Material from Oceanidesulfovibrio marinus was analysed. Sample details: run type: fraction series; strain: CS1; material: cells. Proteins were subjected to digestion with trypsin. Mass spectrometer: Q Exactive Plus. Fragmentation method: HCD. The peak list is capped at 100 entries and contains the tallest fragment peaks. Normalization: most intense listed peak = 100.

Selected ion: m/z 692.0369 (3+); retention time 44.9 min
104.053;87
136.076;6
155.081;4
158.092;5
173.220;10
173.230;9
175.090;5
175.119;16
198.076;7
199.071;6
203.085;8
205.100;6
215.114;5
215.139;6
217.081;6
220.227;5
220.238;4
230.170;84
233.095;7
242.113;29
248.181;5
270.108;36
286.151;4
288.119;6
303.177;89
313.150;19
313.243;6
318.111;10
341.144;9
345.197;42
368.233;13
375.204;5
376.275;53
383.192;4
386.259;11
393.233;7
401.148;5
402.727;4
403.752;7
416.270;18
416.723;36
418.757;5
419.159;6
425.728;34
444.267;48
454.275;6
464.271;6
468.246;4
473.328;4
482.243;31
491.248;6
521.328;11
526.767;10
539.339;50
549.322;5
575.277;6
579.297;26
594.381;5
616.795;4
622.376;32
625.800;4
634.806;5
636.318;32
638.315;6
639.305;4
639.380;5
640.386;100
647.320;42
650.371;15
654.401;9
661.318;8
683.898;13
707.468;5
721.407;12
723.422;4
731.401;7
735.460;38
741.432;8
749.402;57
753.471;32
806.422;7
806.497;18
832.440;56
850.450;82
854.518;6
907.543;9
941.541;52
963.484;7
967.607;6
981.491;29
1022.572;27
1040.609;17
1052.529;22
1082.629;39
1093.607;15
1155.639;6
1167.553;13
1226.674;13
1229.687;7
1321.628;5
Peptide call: not identified
Observed mass: 2073.089 Da